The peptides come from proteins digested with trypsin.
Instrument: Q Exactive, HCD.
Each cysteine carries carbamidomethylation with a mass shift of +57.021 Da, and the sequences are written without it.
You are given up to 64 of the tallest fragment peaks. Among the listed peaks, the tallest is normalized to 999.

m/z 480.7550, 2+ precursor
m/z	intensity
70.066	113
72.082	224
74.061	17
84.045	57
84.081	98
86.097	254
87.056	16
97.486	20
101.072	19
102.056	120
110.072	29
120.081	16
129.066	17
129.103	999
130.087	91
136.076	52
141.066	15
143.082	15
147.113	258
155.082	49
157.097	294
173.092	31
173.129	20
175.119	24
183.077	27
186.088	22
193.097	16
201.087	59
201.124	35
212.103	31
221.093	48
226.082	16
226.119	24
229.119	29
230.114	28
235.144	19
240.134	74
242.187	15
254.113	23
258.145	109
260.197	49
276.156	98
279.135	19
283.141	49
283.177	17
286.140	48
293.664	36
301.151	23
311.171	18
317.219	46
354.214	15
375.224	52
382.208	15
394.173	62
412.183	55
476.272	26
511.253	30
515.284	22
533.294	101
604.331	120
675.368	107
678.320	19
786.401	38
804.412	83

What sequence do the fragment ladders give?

The precursor, m/z 480.7550 with charge state 2+, has neutral mass 959.495 Da.

y series, read from the C-terminus, beginning at water plus a proton (19.018):
y1 147.113: +128.095 = K
y2 276.156: +129.043 = E
y3 375.224: +99.068 = V
y4 476.272: +101.048 = T
y5 533.294: +57.022 = G
y6 604.331: +71.037 = A
y7 675.368: +71.037 = A
y8 804.412: +129.044 = E
MH+ - last y ion: 156.09 = possibly R, or G + V (order not shown)

b ladder (N-terminus first), start = proton (1.007):
b 157.097: +156.090 = possibly R, or G + V (order not shown)
b 286.140: +129.043 = E

Partial sequence: {156.090}EAAGTVEK.

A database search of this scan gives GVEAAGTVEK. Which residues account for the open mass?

The gap of 156.090 is GV, calculated 156.090.
Total: 959.492 Da calculated, 959.495 Da from the precursor.

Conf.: very high
Assignments:
- 72.08: imm. V
- 74.06: imm. T
- 84.05: imm. E-H2O
- 84.08: imm. K-NH3
- 101.07: int AG-CO
- 102.06: imm. E
- 129.07: int AG
- 129.10: a2
- 130.09: y1-NH3
- 143.08: int AA
- 147.11: y1
- 157.10: b2
- 173.09: int EA-CO
- 173.13: int TV-CO
- 183.08: int EA-H2O
- 201.09: int EA
- 201.12: int TV
- 212.10: int AGT-H2O
- 229.12: int VE
- 230.11: int AGT
- 258.15: a3
- 276.16: y2
- 286.14: b3
- 293.66: y6-H2O(2+)
- 301.15: int AAGT
- 375.22: y3
- 476.27: y4
- 515.28: y5-H2O
- 533.29: y5
- 604.33: y6
- 675.37: y7
- 786.40: y8-H2O
- 804.41: y8